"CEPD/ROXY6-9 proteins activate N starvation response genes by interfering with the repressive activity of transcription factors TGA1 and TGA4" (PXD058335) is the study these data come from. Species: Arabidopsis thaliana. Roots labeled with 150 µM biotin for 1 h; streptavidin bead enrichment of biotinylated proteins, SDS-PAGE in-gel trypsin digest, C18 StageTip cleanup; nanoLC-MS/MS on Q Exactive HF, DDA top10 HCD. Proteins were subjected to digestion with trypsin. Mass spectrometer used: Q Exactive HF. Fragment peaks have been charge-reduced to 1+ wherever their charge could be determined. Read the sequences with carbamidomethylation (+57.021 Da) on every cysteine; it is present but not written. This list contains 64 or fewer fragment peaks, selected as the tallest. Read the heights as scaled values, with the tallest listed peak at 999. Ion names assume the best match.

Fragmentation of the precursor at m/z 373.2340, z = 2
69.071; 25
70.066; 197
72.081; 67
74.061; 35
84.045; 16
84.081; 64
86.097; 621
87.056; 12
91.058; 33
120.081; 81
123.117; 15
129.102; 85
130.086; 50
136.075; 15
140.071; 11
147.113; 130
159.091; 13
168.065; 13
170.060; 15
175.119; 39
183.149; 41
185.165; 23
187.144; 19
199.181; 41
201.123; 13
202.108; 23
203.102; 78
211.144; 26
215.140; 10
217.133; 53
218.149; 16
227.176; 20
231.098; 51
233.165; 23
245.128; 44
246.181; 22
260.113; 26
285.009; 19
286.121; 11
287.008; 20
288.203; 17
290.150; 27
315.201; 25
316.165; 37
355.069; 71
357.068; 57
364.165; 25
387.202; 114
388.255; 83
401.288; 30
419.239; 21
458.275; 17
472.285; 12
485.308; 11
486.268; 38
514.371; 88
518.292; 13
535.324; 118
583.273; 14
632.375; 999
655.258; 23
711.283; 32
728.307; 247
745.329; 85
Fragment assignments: y1 +K at 147.113, y2 +V at 246.181, y4 +AA at 388.255, y5 +F at 535.324, y6 +P at 632.375, b2 +IP at 211.144, y1-H2O at 129.102, y1-NH3 at 130.086, y5-NH3 at 518.292, a2 at 183.149, int(PF-CO) at 217.133, int(PF) at 245.128, int(FAA) at 290.150, int(PFA) at 316.165, int(PFAA) at 387.202, int(PFAAV) at 486.268, Imm-P at 70.066, Imm-V at 72.081, Imm-K-NH3 at 84.081, Imm-L/I at 86.097, Imm-F at 120.081
Suggested sequence: IPFAAVK
Probability: 0.98
Elemental formula: C37H60N8O8; Theoretical neutral mass: 744.4534 Da; Mass error: +0.0 ppm; Intensity explained: 67%; Cleavages seen: 5 of 6